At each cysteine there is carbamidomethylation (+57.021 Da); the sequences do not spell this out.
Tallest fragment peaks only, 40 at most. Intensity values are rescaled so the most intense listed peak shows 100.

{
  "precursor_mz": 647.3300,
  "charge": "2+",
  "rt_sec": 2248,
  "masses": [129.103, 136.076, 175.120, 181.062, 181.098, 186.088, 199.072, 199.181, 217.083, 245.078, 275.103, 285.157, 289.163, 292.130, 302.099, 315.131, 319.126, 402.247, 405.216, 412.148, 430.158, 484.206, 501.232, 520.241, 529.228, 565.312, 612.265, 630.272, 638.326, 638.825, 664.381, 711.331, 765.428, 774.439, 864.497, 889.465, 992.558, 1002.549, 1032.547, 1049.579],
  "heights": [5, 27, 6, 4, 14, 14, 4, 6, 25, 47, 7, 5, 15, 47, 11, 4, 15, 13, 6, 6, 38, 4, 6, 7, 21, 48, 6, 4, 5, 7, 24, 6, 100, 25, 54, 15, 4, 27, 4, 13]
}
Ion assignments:
175.12  y1
289.16  y2
402.25  y3
565.31  y4
664.38  y5
765.43  y6
864.50  y7
992.56  y8
1049.58  y9
245.08  b2
302.10  b3
430.16  b4
529.23  b5
630.27  b6
1032.55  y9-NH3
412.15  b4-H2O
612.27  b6-H2O
711.33  b7-H2O
217.08  a2
501.23  a5
638.33  prec-H2O++
186.09  internal-GQ
285.16  internal-GQV
315.13  internal-EGQ
136.08  immonium Y
638.83  prec-H2O++ isotope
Rank 1: DEGQVTVYINR, near certain, 99%
Modifications: none | Chemical formula: C55H88N16O20 | Explained intensity: 74% | Protein match: Integrin alpha-9 (ITGA9, Q13797) | Location: 333-343 | Neutral mass: 1292.645 Da | Order taken from the database: D1-E2

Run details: In terms of species, the sample is from Homo sapiens. Protease for the digest: trypsin. Fragmented by HCD.